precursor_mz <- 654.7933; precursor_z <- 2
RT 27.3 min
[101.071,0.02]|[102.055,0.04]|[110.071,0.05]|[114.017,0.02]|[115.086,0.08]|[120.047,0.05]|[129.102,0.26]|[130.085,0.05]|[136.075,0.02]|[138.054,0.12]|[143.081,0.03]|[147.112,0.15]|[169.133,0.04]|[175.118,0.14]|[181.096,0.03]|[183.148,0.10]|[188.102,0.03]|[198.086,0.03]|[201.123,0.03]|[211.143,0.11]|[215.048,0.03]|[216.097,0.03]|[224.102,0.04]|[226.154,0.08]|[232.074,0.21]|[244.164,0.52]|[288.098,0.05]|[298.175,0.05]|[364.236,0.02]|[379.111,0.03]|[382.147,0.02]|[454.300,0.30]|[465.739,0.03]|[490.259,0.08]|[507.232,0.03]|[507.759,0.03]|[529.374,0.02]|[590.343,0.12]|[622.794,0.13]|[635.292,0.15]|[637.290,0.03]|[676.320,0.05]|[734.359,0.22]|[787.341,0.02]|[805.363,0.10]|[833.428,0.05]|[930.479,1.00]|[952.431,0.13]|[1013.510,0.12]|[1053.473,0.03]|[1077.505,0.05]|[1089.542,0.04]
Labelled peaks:
101.071,immonium Q
175.118,y1
232.074,b2
379.111,b3
465.739,y8²⁺
507.232,y4
622.794,precursor-CH4SO²⁺
635.292,y5
734.359,y6
833.428,y7
930.479,y8
1013.510,y9-CH4SO
1077.505,y9
Best candidate: AC(cam)M(ox)PVVQTAC(cam)R
Reliability: 99%
Modifications: carbamidomethylation on C2, oxidation on M3 and carbamidomethylation on C10
Elemental formula: C51H89N17O17S3
Precursor mass error: -4.9 ppm
Intensity explained: 42%
Backbone bonds with an ion: 7 of 10
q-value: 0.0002
Organism: Mytilus edulis
Precursor neutral mass: 1307.572 Da

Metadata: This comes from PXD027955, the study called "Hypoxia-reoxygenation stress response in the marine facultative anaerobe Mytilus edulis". Sample source (organism): Mytilus edulis. The sample: material: digestive gland mitochondria; extract: phosphoprotein enrichment; treatment: normoxic control. Cleaved with trypsin. The instrument was Q Exactive.